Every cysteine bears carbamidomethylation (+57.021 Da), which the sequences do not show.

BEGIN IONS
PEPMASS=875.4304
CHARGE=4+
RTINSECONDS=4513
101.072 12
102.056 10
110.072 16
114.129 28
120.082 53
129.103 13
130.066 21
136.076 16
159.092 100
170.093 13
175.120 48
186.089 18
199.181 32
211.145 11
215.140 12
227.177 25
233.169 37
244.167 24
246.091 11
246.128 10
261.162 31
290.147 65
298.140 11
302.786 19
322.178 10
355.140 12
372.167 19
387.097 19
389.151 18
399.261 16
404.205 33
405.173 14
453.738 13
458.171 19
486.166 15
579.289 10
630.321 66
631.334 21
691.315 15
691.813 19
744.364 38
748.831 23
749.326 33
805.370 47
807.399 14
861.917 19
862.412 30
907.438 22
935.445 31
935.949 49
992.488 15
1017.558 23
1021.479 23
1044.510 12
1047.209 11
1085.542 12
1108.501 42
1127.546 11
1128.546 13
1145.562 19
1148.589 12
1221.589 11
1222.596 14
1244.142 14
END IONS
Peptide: LLTALNECTEWGQIFILDCLSNYNPKDDR (prob. 0.99)
Mods: only the fixed ones
Chemical formula: C153H236N40O50S2
Calculated monoisotopic mass: 3497.6595 Da
Share of listed intensity explained: 68%
Identified fragments:
imm(Q)	101.072
imm(E)	102.056
imm(F)	120.082
imm(Y)	136.076
imm(W)	159.092
y1	175.120
int GQ	186.089
a2	199.181
int LT	215.140
b2	227.177
int IF	261.162
y2	290.147
int WGQ	372.167
int LDC	389.151
b4	399.261
y3	405.173
y5	630.321
y11++	691.315
y11++ isotope	691.813
y6	744.364
y12++	748.831
y12++ isotope	749.326
y13++	805.370
y14++	861.917
y14++ isotope	862.412
y7	907.438
y15++	935.445
y15++ isotope	935.949
y8	1021.479
y9	1108.501
b10-H2O	1127.546
b10-NH3	1128.546
b10	1145.562
y10	1221.589
y10 isotope	1222.596

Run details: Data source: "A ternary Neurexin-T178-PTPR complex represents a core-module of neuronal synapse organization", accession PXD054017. Species in the dataset: Mus musculus and Rattus norvegicus. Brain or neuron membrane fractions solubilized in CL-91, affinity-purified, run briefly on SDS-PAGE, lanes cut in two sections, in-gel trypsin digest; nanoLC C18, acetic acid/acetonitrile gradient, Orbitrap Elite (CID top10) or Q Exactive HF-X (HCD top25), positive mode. The proteins were cleaved with trypsin. Note that fragmentation was by HCD.